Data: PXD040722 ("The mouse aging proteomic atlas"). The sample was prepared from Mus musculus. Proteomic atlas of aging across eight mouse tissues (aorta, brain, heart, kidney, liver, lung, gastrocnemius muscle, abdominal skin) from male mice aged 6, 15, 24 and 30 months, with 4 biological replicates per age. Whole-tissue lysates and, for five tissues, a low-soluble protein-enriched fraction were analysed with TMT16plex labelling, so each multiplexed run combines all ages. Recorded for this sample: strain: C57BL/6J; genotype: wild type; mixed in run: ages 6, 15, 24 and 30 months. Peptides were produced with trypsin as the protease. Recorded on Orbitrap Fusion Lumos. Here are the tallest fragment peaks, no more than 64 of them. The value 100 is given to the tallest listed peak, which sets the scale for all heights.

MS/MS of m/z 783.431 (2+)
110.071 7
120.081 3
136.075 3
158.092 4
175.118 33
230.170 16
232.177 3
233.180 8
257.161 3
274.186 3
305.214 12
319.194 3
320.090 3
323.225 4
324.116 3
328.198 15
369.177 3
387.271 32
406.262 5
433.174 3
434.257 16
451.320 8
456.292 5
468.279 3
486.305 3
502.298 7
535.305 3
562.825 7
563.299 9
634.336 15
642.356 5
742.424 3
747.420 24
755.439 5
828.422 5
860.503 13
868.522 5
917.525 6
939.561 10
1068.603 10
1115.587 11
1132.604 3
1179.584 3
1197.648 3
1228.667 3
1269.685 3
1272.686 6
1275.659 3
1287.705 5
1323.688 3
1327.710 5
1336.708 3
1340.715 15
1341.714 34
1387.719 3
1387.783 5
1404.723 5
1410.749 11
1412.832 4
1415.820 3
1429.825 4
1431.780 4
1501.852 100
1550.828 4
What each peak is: y1 (175.118), y2 (274.186), y3 (387.271), y4 (502.298), y10 (1132.604), b1 (434.257), b2 (563.299), b3 (634.336), b4 (747.420), b5 (860.503), b6 (917.525), b8 (1179.584), y1-NH3 (158.092), y2-NH3 (257.161), y6-CH4SO (642.356), y7-CH4SO (755.439), y8-CH4SO (868.522), y9-CH4SO (939.561), y10-CH4SO (1068.603), b8-CH4SO (1115.587), b9-CH4SO (1228.667), a1 (406.262), a2 (535.305), int GM[+15.9949]D (320.090), int LGM[+15.9949]D (433.174), intact tag (305.214)
Best candidate: [+304.2071]-EEALLGM[+15.9949]DLVR
Chance of being right: 0.99
PTMs: a TMTpro tag on the N-terminus and oxidation on M7 | Formula: C61[13C]7H117N15[15N]2O22S | Calculated monoisotopic mass: 1564.8455 Da | Explained intensity: 43% | Protein's organism: Mus musculus | Precursor neutral mass: 1564.847 Da | Residues whose order the peaks leave open: none